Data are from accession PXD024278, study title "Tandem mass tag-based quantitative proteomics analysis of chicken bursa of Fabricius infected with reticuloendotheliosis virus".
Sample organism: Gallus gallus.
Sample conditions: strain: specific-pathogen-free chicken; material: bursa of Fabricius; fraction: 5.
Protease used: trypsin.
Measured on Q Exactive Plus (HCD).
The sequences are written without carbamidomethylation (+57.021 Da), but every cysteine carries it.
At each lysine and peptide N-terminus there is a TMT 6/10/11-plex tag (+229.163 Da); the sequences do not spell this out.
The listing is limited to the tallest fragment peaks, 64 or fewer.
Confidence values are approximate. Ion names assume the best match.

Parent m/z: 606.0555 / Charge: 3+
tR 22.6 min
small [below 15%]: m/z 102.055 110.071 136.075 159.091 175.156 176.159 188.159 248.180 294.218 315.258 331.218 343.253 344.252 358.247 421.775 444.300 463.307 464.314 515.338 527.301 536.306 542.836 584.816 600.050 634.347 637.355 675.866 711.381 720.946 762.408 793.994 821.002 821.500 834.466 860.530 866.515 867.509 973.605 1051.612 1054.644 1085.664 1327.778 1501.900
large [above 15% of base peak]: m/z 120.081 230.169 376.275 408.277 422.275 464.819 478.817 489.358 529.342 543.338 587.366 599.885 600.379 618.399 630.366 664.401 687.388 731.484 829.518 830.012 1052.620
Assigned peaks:
376.275,y1
489.358,y2
618.399,y3
731.484,y4
860.530,y5
973.605,y6
294.218,b1^2
358.247,b2^2
422.275,b3^2
478.817,b4^2
1085.664,b5
543.338,b5^2
599.885,b6^2
1327.778,b7
664.401,b7^2
720.946,b8^2
600.050,parent-H2O^3
600.379,parent-NH3^3
102.055,imm(E)
230.169,tag ion
Suggested sequence: KQQLEIELK
Match confidence: 0.99
PTMs: only the fixed ones
Monoisotopic mass: 1815.1438 Da
Precursor error: +0.5 ppm
Share of listed intensity explained: 49%
Cleavages seen: 8 of 8
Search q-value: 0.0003
Source protein: Desmoplakin (DSP, A0A8V0Y884)